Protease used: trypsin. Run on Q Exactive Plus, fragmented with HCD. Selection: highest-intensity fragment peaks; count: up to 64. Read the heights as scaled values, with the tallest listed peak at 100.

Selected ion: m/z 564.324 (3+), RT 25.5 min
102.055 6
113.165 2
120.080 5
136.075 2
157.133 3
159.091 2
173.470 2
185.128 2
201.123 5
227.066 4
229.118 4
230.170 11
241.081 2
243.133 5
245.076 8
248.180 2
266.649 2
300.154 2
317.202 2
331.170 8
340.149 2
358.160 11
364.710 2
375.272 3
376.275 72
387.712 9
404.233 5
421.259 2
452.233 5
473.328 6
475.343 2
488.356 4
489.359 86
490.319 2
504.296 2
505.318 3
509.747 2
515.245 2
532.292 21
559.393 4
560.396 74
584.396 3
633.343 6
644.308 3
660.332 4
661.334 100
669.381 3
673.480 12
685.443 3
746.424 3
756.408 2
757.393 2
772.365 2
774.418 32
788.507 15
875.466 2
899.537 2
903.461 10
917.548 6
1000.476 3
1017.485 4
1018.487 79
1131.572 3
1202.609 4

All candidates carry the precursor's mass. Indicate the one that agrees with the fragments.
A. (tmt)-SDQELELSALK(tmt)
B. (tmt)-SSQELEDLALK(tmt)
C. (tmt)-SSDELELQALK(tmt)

Choice B, (tmt)-SSQELEDLALK(tmt). Count of matched b and y ions: 6 for A, 15 for B and 7 for C.

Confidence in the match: very strong, 99%
Labelled peaks: 102.055 = immonium E, 157.133 = int(LA-CO), 185.128 = int(LA), 201.123 = int(DL-CO), 227.066 = int(ED-H2O), 229.118 = int(DL), 230.170 = whole tag, 243.133 = int(EL), 245.076 = int(ED), 300.154 = int(DLA), 317.202 = b1, 340.149 = int(LED-H2O), 358.160 = int(LED), 376.275 = y1, 404.233 = b2, 489.359 = y2, 504.296 = a3, 532.292 = b3, 560.396 = y3, 633.343 = a4, 644.308 = b4-NH3, 661.334 = b4, 673.480 = y4, 746.424 = a5, 756.408 = b5-H2O, 757.393 = b5-NH3, 774.418 = b5, 788.507 = y5, 875.466 = a6, 899.537 = y6-H2O, 903.461 = b6, 917.548 = y6, 1000.476 = b7-H2O, 1018.487 = b7, 1131.572 = b8, 1202.609 = b9